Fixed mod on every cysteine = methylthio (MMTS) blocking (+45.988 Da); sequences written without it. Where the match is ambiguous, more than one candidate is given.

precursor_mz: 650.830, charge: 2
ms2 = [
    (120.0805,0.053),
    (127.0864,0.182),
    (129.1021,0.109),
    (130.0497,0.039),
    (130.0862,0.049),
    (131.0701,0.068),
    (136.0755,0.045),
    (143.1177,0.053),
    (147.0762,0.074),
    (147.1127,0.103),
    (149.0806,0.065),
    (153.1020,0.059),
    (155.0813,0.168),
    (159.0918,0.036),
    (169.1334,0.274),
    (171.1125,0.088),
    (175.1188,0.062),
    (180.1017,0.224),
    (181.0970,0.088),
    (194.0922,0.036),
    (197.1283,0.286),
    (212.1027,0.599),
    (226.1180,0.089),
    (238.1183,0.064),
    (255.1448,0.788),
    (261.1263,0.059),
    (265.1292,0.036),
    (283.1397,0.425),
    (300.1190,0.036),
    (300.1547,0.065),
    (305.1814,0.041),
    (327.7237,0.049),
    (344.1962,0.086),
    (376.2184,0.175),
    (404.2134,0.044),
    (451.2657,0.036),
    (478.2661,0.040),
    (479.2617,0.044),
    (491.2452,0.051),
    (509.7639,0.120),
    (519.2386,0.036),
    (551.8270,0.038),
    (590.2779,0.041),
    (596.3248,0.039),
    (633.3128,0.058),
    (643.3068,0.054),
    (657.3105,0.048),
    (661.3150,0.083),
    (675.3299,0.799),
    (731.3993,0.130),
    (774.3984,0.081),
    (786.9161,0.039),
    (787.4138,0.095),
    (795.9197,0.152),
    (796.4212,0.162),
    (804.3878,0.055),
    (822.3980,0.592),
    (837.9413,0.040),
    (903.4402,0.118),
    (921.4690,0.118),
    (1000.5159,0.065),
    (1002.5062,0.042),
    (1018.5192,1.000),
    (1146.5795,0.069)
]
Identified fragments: 120.0805 -> imm. F | 127.0864 -> a2 | 129.1021 -> y1-H2O | 130.0862 -> y1-NH3 | 147.1127 -> y1 | 155.0813 -> b2 | 169.1334 -> int. PV-CO | 194.0922 -> b3-H2O | 197.1283 -> int. PV | 212.1027 -> b3 | 226.1180 -> int. PGA | 255.1448 -> a4 | 265.1292 -> b4-H2O | 283.1397 -> b4 | 300.1190 -> int. PSD | 305.1814 -> y3 | 344.1962 -> int. PVF | 376.2184 -> y4 | 451.2657 -> a6 | 479.2617 -> b6 | 491.2452 -> y5 | 509.7639 -> y10++ | 643.3068 -> int. PVFPSD | 675.3299 -> y7 | 804.3878 -> y8-H2O | 822.3980 -> y8 | 921.4690 -> y9 | 1000.5159 -> y10-H2O | 1018.5192 -> y10 | 1146.5795 -> y12
First choice: GPGAPVFPSDAGTK
Reliability: very high
Also possible: nothing close
Intensity explained: 73%
Bond coverage: 10 of 13
Protein: TLC domain-containing protein (AXG93_1160s1060, A0A176VLH3)
Position in protein: 13-26
Order taken from the database: G1-P2, P8-S9, G12-T13

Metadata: The sample was obtained from Marchantia polymorpha. The sample was digested using trypsin. Fragmentation: HCD; instrument: Orbitrap Exploris 480.